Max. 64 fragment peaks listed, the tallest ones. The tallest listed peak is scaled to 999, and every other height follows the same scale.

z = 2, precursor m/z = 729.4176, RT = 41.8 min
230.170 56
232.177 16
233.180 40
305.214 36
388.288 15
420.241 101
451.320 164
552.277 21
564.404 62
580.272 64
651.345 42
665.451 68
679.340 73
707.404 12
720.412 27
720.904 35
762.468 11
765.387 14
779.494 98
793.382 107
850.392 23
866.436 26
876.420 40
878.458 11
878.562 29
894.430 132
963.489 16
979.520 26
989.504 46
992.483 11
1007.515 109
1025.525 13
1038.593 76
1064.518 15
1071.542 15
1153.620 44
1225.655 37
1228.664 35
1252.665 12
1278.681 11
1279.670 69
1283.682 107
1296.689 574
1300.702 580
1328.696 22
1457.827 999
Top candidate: [TMTpro]-DC[Carbamidomethyl]VNTIK[TMTpro]
Chance of being right: 0.99
Competing matches: nothing close
Modified residues: a TMTpro tag on the N-terminus, carbamidomethylation on C2 and a TMTpro tag on K7 | Formula: C50[13C]14H110N12[15N]4O19S | Calculated mass: 1456.8205 Da | Mass error: +0.1 ppm | Bonds covered: 6 of 6 | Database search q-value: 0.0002 | Protein match: Mitochondrial outer membrane protein SLC25A46 (Slc25a46, Q5EB62) | Location: 371-377 | Organism: Rattus norvegicus
Interpreted peaks:
451.32 y1+
564.40 y2+
665.45 y3+
779.49 y4+
878.56 y5+
1038.59 y6+
420.24 b1+
580.27 b2+
679.34 b3+
793.38 b4+
894.43 b5+
1007.52 b6+
762.47 y4-NH3+
876.42 b5-H2O+
989.50 b6-H2O+
552.28 a2+
651.35 a3+
765.39 a4+
866.44 a5+
979.52 a6+
720.41 parent-H2O++
720.90 parent-NH3++
1457.83 parent+
305.21 cleaved tag

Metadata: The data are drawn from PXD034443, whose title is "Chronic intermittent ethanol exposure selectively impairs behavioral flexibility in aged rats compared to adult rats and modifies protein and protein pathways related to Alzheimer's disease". The sample is from Rattus norvegicus. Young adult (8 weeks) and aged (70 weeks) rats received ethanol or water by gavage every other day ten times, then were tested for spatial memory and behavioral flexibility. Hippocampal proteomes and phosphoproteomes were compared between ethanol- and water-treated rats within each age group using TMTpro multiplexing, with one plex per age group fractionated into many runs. Recorded for this sample: material: hippocampus; time: aged (70 weeks old at start); tmt mix: ethanol gavage and water gavage rats; fraction: 1. The peptides come from proteins digested with trypsin. Instrument: Q Exactive HF.